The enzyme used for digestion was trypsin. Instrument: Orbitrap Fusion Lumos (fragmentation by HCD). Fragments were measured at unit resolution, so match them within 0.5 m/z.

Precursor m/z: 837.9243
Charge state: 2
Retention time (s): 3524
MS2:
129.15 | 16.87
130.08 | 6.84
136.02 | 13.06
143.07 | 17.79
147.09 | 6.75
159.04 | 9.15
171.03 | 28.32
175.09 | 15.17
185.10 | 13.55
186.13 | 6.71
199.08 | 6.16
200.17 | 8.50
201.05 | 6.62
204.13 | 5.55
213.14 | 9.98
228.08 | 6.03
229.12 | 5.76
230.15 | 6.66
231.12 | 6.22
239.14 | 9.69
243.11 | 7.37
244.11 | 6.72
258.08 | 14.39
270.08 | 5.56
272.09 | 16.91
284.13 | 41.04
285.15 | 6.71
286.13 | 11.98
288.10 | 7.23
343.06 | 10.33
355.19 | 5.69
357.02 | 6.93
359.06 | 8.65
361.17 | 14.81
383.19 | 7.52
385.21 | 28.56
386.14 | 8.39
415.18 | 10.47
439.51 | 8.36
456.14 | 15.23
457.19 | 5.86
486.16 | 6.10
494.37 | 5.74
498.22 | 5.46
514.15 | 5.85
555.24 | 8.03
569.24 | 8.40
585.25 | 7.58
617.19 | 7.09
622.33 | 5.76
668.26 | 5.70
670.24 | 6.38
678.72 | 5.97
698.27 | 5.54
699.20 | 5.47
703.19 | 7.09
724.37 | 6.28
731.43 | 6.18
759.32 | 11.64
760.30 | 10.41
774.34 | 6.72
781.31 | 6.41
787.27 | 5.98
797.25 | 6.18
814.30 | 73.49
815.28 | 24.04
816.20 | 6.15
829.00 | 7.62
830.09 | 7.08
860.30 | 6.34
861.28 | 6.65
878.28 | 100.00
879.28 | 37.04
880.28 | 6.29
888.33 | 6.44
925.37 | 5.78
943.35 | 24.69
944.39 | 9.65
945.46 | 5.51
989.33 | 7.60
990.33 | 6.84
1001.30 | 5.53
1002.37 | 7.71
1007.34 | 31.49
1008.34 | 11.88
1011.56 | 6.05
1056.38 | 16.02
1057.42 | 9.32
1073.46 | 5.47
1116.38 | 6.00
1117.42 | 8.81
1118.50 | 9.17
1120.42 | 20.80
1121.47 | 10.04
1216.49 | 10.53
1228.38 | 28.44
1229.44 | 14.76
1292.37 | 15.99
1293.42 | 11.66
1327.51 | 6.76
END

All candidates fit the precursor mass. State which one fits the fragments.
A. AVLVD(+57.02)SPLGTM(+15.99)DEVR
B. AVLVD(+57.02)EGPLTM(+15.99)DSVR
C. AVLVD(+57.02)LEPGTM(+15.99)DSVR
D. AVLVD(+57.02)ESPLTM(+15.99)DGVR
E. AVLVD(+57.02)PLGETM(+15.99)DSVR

Answer: C (AVLVD(+57.02)LEPGTM(+15.99)DSVR). In terms of matched b and y ions, the counts are 7 for A, 9 for B, 15 for C, 8 for D and 10 for E.

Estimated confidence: 90%
Annotation: y1 = 175.09; y3 = 361.17; y6 = 724.37; y7 = 781.31; y8 = 878.28; y9 = 1007.34; y10 = 1120.42; y11 = 1292.37; b2 = 171.03; b3 = 284.13; b4 = 383.19; b5 = 555.24; b6 = 668.26; b7 = 797.25; y3-H2O = 343.06; y8-H2O = 860.30; y8-NH3 = 861.28; y9-H2O = 989.33; a2 = 143.07; a4 = 355.19; y8 13C = 879.28; y9 13C = 1008.34; y10 13C = 1121.47; y11 13C = 1293.42